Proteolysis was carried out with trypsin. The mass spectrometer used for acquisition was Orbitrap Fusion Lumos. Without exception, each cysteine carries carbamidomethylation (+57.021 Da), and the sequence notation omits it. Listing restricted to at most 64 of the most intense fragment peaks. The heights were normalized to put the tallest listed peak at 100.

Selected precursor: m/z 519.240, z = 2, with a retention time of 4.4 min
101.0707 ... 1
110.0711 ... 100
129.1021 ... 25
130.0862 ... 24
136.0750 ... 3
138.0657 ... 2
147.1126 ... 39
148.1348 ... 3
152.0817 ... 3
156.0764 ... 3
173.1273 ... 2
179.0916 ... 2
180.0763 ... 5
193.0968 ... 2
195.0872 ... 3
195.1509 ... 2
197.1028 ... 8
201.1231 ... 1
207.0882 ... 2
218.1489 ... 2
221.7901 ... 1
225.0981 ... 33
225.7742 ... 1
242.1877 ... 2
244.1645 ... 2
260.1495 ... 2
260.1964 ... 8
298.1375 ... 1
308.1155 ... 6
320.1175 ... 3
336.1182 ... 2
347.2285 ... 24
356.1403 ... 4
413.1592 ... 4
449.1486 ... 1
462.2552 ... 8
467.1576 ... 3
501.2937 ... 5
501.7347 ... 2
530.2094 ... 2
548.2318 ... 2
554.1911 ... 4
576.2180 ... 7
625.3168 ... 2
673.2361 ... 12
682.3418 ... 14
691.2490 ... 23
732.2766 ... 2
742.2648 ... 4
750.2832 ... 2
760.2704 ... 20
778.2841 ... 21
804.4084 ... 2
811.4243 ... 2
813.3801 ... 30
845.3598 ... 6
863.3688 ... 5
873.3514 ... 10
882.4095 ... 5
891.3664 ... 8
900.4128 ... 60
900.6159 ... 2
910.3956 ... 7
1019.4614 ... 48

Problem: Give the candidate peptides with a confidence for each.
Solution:
  HSMGYDSLK	99%

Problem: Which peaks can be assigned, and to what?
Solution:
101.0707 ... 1 unknown
110.0711 ... 100 Imm-H
129.1021 ... 25 y1-H2O
130.0862 ... 24 y1-NH3
136.0750 ... 3 Imm-Y
138.0657 ... 2 unknown
147.1126 ... 39 y1
148.1348 ... 3 unknown
152.0817 ... 3 unknown
156.0764 ... 3 unknown
173.1273 ... 2 internal SL-CO
179.0916 ... 2 unknown
180.0763 ... 5 unknown
193.0968 ... 2 unknown
195.0872 ... 3 unknown
195.1509 ... 2 unknown
197.1028 ... 8 a2
201.1231 ... 1 internal SL
207.0882 ... 2 b2-H2O
218.1489 ... 2 unknown
221.7901 ... 1 unknown
225.0981 ... 33 b2
225.7742 ... 1 unknown
242.1877 ... 2 y2-H2O
244.1645 ... 2 unknown
260.1495 ... 2 unknown
260.1964 ... 8 y2
298.1375 ... 1 unknown
308.1155 ... 6 unknown
320.1175 ... 3 unknown
336.1182 ... 2 internal GYD
347.2285 ... 24 y3
356.1403 ... 4 b3
413.1592 ... 4 b4
449.1486 ... 1 unknown
462.2552 ... 8 y4
467.1576 ... 3 internal MGYD
501.2937 ... 5 unknown
501.7347 ... 2 unknown
530.2094 ... 2 unknown
548.2318 ... 2 a5
554.1911 ... 4 unknown
576.2180 ... 7 b5
625.3168 ... 2 y5
673.2361 ... 12 b6-H2O
682.3418 ... 14 y6
691.2490 ... 23 b6
732.2766 ... 2 unknown
742.2648 ... 4 unknown
750.2832 ... 2 a7
760.2704 ... 20 b7-H2O
778.2841 ... 21 b7
804.4084 ... 2 unknown
811.4243 ... 2 unknown
813.3801 ... 30 y7
845.3598 ... 6 unknown
863.3688 ... 5 a8
873.3514 ... 10 b8-H2O
882.4095 ... 5 y8-H2O
891.3664 ... 8 b8
900.4128 ... 60 y8
900.6159 ... 2 unknown
910.3956 ... 7 unknown
1019.4614 ... 48 unknown

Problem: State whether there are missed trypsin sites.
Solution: Zero missed sites.

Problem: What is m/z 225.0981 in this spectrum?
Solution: For m/z 225.0981, the assignment is b2: the first 2 residues (HS), charge 1+.